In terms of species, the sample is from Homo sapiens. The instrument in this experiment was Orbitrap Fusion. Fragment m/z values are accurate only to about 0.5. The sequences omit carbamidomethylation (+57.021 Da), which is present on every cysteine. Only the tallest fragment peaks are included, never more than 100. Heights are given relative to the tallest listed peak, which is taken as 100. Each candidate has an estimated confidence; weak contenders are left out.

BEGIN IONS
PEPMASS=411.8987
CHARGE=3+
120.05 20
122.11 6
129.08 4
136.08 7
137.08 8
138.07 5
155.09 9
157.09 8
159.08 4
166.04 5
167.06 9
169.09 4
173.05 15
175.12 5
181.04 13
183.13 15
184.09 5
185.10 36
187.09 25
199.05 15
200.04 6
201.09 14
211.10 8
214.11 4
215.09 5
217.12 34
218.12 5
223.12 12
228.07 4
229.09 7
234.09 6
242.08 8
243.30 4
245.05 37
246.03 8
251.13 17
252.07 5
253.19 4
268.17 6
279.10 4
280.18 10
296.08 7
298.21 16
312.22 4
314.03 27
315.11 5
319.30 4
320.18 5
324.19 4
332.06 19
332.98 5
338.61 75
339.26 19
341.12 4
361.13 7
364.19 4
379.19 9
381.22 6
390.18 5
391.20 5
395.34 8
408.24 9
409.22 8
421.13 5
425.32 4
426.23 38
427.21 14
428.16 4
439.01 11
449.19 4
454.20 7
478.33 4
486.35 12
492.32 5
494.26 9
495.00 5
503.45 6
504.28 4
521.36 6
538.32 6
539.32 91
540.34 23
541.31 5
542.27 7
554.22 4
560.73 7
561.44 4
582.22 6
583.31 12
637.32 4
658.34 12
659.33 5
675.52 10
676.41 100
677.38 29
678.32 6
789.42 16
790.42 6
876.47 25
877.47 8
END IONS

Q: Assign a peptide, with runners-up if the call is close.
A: {"IDESIHLQLR(+10)": 0.99}

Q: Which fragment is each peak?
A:
  676.41 y5
  539.32 y4
  338.61 y5(2+)
  426.23 y3
  185.10 y1
  677.38 y5 isotope
  876.47 y7
  540.34 y4 isotope
  298.21 y2
  789.42 y6
  427.21 y3 isotope
  201.09 a2
  439.01 y7(2+)
  494.26 y8-H2O(2+)
  167.06 y1-H2O
  408.24 y3-H2O
  395.34 y6(2+)
  211.10 b2-H2O
  877.47 y7 isotope
  560.73 y9(2+)
  229.09 b2
  521.36 y4-H2O

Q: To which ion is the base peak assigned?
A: Peak m/z 676.41 -> y5: the last 5 residues (HLQLR), charge 1+.

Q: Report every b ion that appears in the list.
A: b2.